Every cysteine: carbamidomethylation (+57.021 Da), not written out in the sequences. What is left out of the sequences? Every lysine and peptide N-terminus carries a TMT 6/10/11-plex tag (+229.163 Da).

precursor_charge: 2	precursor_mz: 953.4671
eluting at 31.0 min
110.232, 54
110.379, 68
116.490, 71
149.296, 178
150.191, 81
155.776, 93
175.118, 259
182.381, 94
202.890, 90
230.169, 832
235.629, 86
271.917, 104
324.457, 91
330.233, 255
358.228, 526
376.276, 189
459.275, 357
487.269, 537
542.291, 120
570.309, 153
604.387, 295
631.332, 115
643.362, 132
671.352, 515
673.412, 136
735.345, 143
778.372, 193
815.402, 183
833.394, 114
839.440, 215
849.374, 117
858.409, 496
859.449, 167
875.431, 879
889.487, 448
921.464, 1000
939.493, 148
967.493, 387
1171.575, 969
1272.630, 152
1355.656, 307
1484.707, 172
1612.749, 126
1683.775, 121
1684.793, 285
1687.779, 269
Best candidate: QEM[Oxidation]TPAQPPGSSFQR
Assignment confidence: 99%
Modifications: oxidation on M3
Formula: C78[13C]4H129N22[15N]O27S
Theoretical neutral mass: 1904.9254 Da
Backbone bonds with an ion: 7 of 14
From protein: Coiled-coil domain-containing protein 137 (Ccdc137, Q8R0K4)
Position in protein: 270-284
Organism: Mus musculus
Precursor neutral mass: 1904.920 Da
Annotation:
mz,ion
921.46,prec-CH4SO++
1171.58,y11
875.43,y8
230.17,tag ion
487.27,b2
358.23,b1
671.35,b4-CH4SO
858.41,y8-NH3
967.49,b7-CH4SO
459.28,a2
1355.66,y13-CH4SO
175.12,y1
330.23,a1
839.44,b6-CH4SO
778.37,y7
1484.71,y14-CH4SO
570.31,b3-CH4SO
1272.63,y12
735.35,b4

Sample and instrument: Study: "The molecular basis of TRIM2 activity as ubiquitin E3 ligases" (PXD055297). The study's record names Homo sapiens and Mus musculus. Sample conditions: method: TMT isobaric labelling, high pH reversed-phase fractionation, nanoLC-MS/MS DDA; fraction: fraction 7. Digestion protease: trypsin. The experiment used HCD for fragmentation.